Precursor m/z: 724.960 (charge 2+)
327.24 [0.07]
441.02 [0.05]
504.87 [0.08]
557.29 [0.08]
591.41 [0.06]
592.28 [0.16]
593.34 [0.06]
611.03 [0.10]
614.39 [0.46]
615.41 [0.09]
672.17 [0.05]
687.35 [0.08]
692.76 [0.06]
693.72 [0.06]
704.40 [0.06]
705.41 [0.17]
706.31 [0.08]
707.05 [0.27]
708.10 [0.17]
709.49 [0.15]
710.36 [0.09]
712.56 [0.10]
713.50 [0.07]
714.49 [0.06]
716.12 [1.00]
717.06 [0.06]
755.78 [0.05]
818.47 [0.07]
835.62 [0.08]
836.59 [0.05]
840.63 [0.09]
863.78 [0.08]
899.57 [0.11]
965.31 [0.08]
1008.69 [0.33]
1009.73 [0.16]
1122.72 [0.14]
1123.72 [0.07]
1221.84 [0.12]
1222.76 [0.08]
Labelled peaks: 557.29 = y5, 614.39 = y6, 840.63 = y8, 1008.69 = y10, 504.87 = y10(2+), 1122.72 = y11, 1221.84 = y12, 327.24 = b3, 835.62 = b8, 709.49 = y7-H2O, 591.41 = b6-H2O, 592.28 = b6-NH3, 704.40 = b7-H2O, 705.41 = b7-NH3, 818.47 = b8-NH3, 716.12 = prec-H2O(2+), 593.34 = b6-NH3 iso1, 615.41 = y6 iso1, 706.31 = b7-NH3 iso1, 710.36 = y7-H2O iso1, 836.59 = b8 iso1, 1009.73 = y10 iso1, 1123.72 = y11 iso1, 1222.76 = y12 iso1
Peptide matches:
#1 QVVNPALIGGLVIR: 0.90
Modified residues: none
Chemical formula: C66H117N19O17
Share of listed intensity explained: 72%
Neutral mass: 1447.905 Da
Residues whose order the peaks leave open: Q1-V2, P5-A6, G10-R14

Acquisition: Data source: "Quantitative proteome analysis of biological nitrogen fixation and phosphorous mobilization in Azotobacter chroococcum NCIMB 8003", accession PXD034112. The sample: organism: Azotobacter chroococcum; strain: NCIMB 8003; material: cells. The sample was digested using trypsin. Tandem mass spectra were obtained on Orbitrap Fusion by means of CID fragmentation. Fragments were measured at unit resolution, so match them within 0.5 m/z.